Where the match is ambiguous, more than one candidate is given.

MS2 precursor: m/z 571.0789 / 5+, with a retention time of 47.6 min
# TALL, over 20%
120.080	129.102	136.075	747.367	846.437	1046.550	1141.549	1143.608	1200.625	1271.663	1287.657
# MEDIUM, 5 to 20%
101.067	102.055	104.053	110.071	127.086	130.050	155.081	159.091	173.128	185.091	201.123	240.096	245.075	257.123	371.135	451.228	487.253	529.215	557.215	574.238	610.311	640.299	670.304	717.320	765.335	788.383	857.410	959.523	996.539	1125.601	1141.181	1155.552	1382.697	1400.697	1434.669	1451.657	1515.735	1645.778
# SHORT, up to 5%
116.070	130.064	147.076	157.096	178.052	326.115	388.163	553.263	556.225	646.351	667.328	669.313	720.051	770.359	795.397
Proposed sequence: QQMWITKQEYDEAGPSIVHRKC[Carbamidomethyl]F
Reliability: secure, 99%
Modifications: carbamidomethylation on C22; Elemental formula: C126H191N35O37S2; Calculated monoisotopic mass: 2850.3582 Da; Matched intensity: 72%; Protein match: Actin, alpha skeletal muscle (Acta1, P68134); Position in protein: 355-377; Species: Mus musculus
Fragment assignments:
102.06 → imm(E)
104.05 → imm(M)
110.07 → imm(H)
120.08 → imm(F)
127.09 → int GP-CO
136.08 → imm(Y)
155.08 → int GP
157.10 → int PS-CO
159.09 → imm(W)
173.13 → int SI-CO
185.09 → int PS
201.12 → int SI
240.10 → b2-NH3
245.08 → int DE
257.12 → b2
326.12 → y2
371.14 → b3-NH3
388.16 → b3
487.25 → int TKQE
556.23 → b4-H2O
557.22 → b4-NH3
574.24 → b4
610.31 → y4
669.31 → b5-H2O
670.30 → b5-NH3
717.32 → b11-H2O++
747.37 → y5
770.36 → b6-H2O
846.44 → y6
959.52 → y7
1046.55 → y8
1125.60 → y9-H2O
1143.61 → y9
1155.55 → b9-H2O
1200.63 → y10
1271.66 → y11
1382.70 → y12-H2O
1400.70 → y12
1451.66 → b11
1515.74 → y13

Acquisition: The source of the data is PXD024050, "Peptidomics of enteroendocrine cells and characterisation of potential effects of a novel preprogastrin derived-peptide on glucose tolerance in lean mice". Sample origin: Mus musculus. Undigested sample; no protease applied. Acquisition instrument: Q Exactive.